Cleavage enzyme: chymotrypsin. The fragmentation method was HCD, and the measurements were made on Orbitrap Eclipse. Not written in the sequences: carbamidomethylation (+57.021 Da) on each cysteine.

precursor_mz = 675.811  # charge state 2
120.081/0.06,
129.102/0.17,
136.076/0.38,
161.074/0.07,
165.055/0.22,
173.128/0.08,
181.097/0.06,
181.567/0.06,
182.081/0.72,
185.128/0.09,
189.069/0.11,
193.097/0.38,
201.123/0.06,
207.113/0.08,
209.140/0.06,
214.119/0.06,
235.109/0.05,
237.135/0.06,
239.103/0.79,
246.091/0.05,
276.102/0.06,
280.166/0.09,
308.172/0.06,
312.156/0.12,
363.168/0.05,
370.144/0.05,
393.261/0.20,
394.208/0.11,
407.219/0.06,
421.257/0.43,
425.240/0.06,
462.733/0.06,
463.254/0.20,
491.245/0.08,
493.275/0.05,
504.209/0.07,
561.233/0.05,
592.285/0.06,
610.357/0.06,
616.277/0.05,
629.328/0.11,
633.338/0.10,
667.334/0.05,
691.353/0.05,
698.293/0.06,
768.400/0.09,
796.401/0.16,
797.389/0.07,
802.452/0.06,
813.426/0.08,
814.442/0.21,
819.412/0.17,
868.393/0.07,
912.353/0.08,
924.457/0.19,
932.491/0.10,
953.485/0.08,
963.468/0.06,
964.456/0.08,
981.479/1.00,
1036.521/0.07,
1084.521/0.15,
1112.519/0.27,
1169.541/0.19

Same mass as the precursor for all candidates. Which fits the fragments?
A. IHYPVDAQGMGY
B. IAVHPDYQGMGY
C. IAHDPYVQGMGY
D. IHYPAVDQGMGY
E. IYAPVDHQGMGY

B: IAVHPDYQGMGY.

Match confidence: 0.99
Explained peaks: b9 981.479, y2 239.103, y1 182.081, b4 421.257, imm. Y 136.076, b10 1112.519, a4 393.261, b8 924.457, b11 1169.541, b7 796.401, a10 1084.521, int(GM) 189.069, b6 633.338, b2 185.128, a7 768.400, b9^2 491.245, y8-H2O 912.353, b9-NH3 964.456, a9 953.485, int(PDYQ) 504.209, int(GM-CO) 161.074, b8^2 462.733, int(VH-CO) 209.140, int(VH) 237.135, b9-H2O 963.468, int(AVH) 308.172, int(PDYQG) 561.233, int(GMG) 246.091, y3 370.144